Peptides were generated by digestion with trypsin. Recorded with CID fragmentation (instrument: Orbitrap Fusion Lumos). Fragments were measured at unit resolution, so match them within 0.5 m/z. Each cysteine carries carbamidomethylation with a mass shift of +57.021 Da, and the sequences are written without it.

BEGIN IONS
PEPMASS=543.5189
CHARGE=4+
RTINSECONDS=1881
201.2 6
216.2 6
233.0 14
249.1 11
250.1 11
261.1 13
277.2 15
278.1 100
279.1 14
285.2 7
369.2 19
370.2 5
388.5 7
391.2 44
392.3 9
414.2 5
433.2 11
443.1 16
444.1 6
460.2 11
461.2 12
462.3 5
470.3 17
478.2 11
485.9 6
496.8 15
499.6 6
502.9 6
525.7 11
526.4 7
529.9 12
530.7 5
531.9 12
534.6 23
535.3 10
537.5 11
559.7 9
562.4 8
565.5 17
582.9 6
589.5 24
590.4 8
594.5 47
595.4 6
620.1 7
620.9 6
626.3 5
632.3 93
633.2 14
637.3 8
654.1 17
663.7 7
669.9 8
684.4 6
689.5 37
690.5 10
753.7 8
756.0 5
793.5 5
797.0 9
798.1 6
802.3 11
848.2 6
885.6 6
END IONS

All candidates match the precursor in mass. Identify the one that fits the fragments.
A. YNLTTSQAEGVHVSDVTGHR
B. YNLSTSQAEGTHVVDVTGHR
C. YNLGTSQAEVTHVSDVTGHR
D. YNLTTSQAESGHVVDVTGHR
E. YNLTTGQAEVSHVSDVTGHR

Option B.

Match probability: 99%
Ions assigned:
- 261.1: b2-NH3
- 278.1: b2
- 285.2: y5++
- 369.2: y3
- 370.2: y3 M+1
- 391.2: b3
- 392.3: b3 M+1
- 460.2: b4-H2O or y13+++
- 461.2: b4-NH3
- 462.3: b4-NH3 M+1
- 470.3: y4
- 478.2: b4
- 531.9: y15+++
- 565.5: y16+++
- 589.5: y11++
- 594.5: y17+++
- 632.3: y18+++
- 654.1: y12++
- 684.4: y6
- 689.5: y13++
- 797.0: y15++
- 802.3: b15++